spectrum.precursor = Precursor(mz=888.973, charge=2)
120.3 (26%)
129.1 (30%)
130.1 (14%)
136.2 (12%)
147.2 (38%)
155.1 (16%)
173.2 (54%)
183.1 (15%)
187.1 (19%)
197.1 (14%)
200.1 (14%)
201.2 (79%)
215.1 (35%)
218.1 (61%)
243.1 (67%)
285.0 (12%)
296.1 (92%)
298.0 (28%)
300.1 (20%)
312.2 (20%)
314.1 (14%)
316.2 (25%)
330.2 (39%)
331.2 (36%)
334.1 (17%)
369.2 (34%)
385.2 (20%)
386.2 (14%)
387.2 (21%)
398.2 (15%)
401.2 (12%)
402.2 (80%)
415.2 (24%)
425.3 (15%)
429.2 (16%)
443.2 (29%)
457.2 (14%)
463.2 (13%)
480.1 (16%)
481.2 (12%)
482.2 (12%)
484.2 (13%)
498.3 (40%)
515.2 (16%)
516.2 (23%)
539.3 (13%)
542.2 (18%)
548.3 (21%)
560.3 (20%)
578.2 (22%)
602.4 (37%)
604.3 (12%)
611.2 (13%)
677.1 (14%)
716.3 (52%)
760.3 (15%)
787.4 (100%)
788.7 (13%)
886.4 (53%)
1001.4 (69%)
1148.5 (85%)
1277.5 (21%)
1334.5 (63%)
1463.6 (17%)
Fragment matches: 147.2 = y1 +K, 218.1 = y2 +A, 402.2 = y4 +AI, 515.2 = y5 +I, 602.4 = y6 +S, 716.3 = y7 +N, 787.4 = y8 +A, 886.4 = y9 +V, 1001.4 = y10 +D, 1148.5 = y11 +F, 1277.5 = y12 +E, 1334.5 = y13 +G, 1463.6 = y14 +E, 201.2 = b2 +LS, 314.1 = b3 +I, 443.2 = b4 +E, 129.1 = y1-18, 200.1 = y2-18, 183.1 = b2-18, 296.1 = b3-18, 425.3 = b4-18, 482.2 = b5-18, 611.2 = b6-18, 173.2 = a2, 415.2 = a4, 385.2 = y4-17 or y8-18^2
Putative peptide: LSIEGEFDVANSIAIAK 0.99
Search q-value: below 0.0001 | Protein match: Uncharacterized protein (SPN3US_0053, G5DEE6) | Organism: Salmonella phage

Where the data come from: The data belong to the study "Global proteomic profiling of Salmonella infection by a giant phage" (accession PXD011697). Sampled organism(s): Salmonella phage SPN3US. Experimental condition: material: cells; medium: M9CA medium with glucose. Digestion was done with trypsin. Data acquired on Orbitrap Fusion Lumos. Fragment masses are of low resolution, good to about 0.5 m/z.